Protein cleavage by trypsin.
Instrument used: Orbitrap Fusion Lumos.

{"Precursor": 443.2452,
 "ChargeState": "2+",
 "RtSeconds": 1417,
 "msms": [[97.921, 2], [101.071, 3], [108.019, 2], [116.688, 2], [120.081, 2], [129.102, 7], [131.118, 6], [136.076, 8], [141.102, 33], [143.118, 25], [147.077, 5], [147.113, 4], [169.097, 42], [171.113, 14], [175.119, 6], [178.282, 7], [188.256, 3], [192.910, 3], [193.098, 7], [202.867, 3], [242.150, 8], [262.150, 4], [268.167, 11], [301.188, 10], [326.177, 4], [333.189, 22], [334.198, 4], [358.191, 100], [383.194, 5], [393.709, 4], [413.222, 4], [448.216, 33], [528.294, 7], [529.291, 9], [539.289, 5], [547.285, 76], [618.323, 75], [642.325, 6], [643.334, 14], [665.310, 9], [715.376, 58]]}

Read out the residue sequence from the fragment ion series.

The 2+ precursor ion, m/z 443.2452, has neutral mass 884.476 Da.

With water plus a proton (19.018) as the starting point, the y ladder from the C-terminus reads:
y1 175.119: +156.101 = R
y2 262.150: +87.031 = S
y3 333.189: +71.039 = A
y4 448.216: +115.027 = D
y5 547.285: +99.069 = V
y6 618.323: +71.038 = A
y7 715.376: +97.053 = P
From: last y ion; to: whole peptide (MH+); difference: 170.11 = a mass that would fit A + V, or G + L/I

b series, N-terminal end first, starting from the mass of a proton (1.007):
b2 171.113: +170.106 = a mass that would fit A + V, or G + L/I
b3 268.167: +97.054 = P

These steps get as far as <gap 170.106>PAVDASR, leaving the gaps open.

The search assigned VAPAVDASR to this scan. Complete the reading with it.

170.106 = VA (calculated 170.106)
Total: 884.472 Da calculated, 884.476 Da from the precursor.

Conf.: 0.99
Matched peaks: 358.191 is y7++ | 547.285 is y5 | 618.323 is y6 | 715.376 is y7 | 169.097 is int(AP) | 448.216 is y4 | 141.102 is int(AP-CO) | 143.118 is a2 | 333.189 is y3 | 171.113 is b2 | 268.167 is b3 | 175.119 is y1 | 383.194 is int(PAVD) | 393.709 is y8++ | 262.150 is y2